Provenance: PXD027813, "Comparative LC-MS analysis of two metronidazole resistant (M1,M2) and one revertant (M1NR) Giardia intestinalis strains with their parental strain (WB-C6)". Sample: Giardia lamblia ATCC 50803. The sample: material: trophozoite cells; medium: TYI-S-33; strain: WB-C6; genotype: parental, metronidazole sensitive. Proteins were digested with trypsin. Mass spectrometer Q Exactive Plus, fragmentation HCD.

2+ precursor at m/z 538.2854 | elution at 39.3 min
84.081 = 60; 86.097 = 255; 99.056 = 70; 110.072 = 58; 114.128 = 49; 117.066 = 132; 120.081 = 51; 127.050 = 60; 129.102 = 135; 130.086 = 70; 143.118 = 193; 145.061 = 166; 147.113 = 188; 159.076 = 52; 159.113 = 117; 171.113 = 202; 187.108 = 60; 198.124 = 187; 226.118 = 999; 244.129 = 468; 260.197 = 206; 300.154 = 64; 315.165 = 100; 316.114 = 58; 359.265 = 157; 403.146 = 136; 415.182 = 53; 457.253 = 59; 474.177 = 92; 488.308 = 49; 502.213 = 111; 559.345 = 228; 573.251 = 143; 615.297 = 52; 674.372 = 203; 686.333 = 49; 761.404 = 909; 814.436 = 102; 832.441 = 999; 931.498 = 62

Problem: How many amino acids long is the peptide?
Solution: 11 residues long.

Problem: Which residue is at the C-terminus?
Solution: Lysine, K.

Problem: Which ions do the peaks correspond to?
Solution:
- b3-H2O, 226.118
- y8, 832.441
- y7, 761.404
- b3, 244.129
- immonium L/I, 86.097
- y5, 559.345
- y2, 260.197
- y6, 674.372
- internal VA, 171.113
- internal VA-CO, 143.118
- y1, 147.113
- b2, 145.061
- y3, 359.265
- internal SDAE, 403.146
- y1-H2O, 129.102
- a2, 117.066
- internal SV-CO, 159.113
- y8-H2O, 814.436
- b4, 315.165
- y1-NH3, 130.086
- internal AEV, 300.154
- immonium K-NH3, 84.081
- b2-H2O, 127.050
- internal SV, 187.108
- y9-H2O(2+), 457.253
- internal DAE, 316.114
- internal DAEV, 415.182
- internal AS, 159.076
- y4, 488.308

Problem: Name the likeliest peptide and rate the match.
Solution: GSVASDAEVLK (confidence 0.99)

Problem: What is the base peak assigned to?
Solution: That's b3-H2O at m/z 226.118, in other words the first 3 residues (GSV), charge 1+ after loss of water.

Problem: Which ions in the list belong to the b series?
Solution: b2, b3 and b4.

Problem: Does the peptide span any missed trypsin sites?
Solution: No.

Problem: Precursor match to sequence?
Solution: Referenced to the computed m/z of 538.2851, the error is +0.5 ppm.